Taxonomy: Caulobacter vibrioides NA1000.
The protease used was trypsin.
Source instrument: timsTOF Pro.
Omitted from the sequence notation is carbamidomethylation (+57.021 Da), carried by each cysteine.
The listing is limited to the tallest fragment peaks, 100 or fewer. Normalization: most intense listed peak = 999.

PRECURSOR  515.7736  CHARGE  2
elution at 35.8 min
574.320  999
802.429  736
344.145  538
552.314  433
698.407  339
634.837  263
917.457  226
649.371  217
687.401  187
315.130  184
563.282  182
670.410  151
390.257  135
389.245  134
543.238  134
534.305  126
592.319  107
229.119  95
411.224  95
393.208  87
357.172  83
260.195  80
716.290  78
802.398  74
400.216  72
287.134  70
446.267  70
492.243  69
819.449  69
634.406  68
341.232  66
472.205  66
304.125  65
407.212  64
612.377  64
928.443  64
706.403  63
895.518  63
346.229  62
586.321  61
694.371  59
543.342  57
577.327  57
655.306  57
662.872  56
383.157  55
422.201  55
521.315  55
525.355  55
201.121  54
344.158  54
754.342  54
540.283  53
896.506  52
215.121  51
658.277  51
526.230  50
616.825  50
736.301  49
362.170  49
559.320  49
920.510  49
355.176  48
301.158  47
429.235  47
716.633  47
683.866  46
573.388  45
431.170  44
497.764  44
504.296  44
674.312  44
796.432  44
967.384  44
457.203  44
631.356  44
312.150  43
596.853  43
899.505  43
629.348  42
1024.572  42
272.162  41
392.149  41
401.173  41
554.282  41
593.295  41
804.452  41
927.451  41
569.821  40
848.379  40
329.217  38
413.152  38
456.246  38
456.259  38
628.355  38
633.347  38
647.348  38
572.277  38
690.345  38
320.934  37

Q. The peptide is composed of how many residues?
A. It has 10 residues.

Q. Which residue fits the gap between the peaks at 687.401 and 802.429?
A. The difference is 115.028, which corresponds to aspartate (D), residue mass 115.027.

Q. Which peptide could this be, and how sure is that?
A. LDDIGADAIK
Reliability: 0.99

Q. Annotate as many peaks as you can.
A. a2 (201.121); b2 (229.119); y2 (260.195); internal GADA (315.130); b3 (344.145); y8-17^2+ (393.208); y4-17 (429.235); y4 (446.267); y6 (574.320); y7 (687.401); y8 (802.429); y9 (917.457)

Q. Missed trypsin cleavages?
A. Missed sites: 0.

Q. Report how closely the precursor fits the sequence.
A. m/z (calc) = 515.7744; error = -1.5 ppm.

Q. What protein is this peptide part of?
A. hydroxymethylpyrimidine kinase (CCNA_03331, A0A0H3CC24), residues 71 to 80.